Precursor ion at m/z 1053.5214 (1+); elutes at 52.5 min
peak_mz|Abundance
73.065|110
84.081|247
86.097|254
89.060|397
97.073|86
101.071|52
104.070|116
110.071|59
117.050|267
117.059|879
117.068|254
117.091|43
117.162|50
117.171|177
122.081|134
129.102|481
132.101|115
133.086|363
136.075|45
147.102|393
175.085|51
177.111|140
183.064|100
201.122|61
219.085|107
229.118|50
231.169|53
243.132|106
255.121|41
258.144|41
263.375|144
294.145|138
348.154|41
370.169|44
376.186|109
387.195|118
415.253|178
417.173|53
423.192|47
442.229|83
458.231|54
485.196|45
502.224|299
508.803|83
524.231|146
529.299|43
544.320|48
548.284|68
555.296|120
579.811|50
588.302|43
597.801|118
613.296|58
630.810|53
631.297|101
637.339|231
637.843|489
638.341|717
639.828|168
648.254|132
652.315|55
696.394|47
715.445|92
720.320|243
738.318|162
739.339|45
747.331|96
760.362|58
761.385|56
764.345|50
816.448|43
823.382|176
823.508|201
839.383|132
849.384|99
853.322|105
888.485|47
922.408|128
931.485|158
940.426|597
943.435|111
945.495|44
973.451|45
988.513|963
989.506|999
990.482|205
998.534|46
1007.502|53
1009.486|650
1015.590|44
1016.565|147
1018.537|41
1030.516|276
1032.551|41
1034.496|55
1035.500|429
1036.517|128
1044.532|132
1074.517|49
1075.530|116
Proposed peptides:
  TERDYVGTL (prob. 90%)
Molecular formula: C45H72N12O17 | Intensity explained: 10% | Bond coverage: 4 of 8 | Neutral mass: 1052.514 Da | Stretches of unproven order: T1-R3, Y5-V6, G7-T8
Ions assigned:
m/z 132.101: y1
m/z 387.195: b3
m/z 502.224: b4
m/z 764.345: b6
m/z 922.408: b8
m/z 485.196: b4-NH3
m/z 648.254: b5-NH3
m/z 747.331: b6-NH3
m/z 1035.500: parent-H2O
m/z 86.097: imm(L/I)
m/z 136.075: imm(Y)

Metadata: Sample origin: Homo sapiens. Recorded for this sample: strain: HMy2.C1R transfected with HLA-B*40:02; material: B lymphoblastoid cells; extract: HLA class I-bound peptides (W6/32 immunoaffinity, acid elution). Proteolytic digestion was not part of the sample preparation. Tandem mass spectra were obtained on Q Exactive by means of HCD fragmentation.